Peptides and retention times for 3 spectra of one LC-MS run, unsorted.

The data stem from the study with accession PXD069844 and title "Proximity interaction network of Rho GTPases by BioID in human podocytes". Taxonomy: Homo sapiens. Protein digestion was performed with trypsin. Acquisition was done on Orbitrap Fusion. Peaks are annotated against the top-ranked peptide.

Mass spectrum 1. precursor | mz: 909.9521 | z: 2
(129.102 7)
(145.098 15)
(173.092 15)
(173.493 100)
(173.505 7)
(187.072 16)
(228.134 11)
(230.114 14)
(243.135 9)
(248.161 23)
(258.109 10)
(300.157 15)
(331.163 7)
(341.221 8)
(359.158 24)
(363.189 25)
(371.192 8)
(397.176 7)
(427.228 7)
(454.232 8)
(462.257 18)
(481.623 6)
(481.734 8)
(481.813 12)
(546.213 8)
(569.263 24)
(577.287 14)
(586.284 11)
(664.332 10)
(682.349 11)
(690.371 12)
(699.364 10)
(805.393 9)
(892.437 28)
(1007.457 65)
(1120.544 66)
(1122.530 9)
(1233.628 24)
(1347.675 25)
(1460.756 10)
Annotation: 129.102 = y1-H2O; 145.098 = a2; 173.092 = b2; 187.072 = int. GE; 228.134 = int. LN; 230.114 = b3; 243.135 = int. EL; 248.161 = y2; 258.109 = int. AGE; 300.157 = int. GEL; 331.163 = a4; 341.221 = int. LNL; 359.158 = b4; 363.189 = y3; 371.192 = int. AGEL; 454.232 = b5-H2O; 462.257 = y4; 569.263 = b6-NH3; 577.287 = y5; 586.284 = b6; 682.349 = b7-NH3; 690.371 = y6; 699.364 = b7; 805.393 = y7; 892.437 = y8; 1007.457 = y9; 1120.544 = y10; 1233.628 = y11; 1347.675 = y12; 1460.756 = y13
Proposed peptide: TAGELNLLDSDLDVDTK - 0.99
Eluted at 116.5 min

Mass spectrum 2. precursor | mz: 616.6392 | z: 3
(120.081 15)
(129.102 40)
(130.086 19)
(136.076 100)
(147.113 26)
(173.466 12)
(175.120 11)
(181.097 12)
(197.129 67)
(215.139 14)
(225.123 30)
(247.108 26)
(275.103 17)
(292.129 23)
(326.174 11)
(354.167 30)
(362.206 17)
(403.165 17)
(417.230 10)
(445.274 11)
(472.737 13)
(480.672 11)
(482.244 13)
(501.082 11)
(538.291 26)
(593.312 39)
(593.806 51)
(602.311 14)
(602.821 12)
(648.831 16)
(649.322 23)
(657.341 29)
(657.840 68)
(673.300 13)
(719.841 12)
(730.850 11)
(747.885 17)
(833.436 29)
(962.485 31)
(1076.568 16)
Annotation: 129.102 = y1-H2O; 130.086 = y1-NH3; 136.076 = imm. Y; 147.113 = y1; 197.129 = a2; 225.123 = b2; 292.129 = int. YQ; 326.174 = a3; 354.167 = b3; 362.206 = y3; 417.230 = y7 2+; 472.737 = y8-H2O 2+; 538.291 = y9 2+; 593.312 = y10-H2O 2+; 593.806 = y10-NH3 2+; 602.311 = y10 2+; 657.341 = y11-H2O 2+; 657.840 = y11-NH3 2+; 747.885 = y12 2+; 833.436 = y7; 962.485 = y8
Proposed peptide: (-17.03)-QLEYQQLEDDKLSQK - 0.99
Eluted at 96.7 min

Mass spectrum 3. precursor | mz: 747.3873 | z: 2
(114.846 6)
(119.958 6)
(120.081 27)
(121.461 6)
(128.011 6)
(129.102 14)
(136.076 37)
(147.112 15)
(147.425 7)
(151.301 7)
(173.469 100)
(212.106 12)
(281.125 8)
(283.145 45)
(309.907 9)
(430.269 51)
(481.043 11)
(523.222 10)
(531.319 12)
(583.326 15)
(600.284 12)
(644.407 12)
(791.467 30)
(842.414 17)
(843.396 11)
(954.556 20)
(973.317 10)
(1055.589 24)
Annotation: 120.081 = imm. F; 129.102 = y1-H2O; 136.076 = imm. Y; 147.112 = y1; 283.145 = a2; 430.269 = y4; 523.222 = b4-NH3; 531.319 = y5; 583.326 = y10-H2O 2+; 644.407 = y6; 791.467 = y7; 954.556 = y8; 1055.589 = y9
Proposed peptide: YFQTYFLTPSVK - 0.99
Eluted at 112.3 min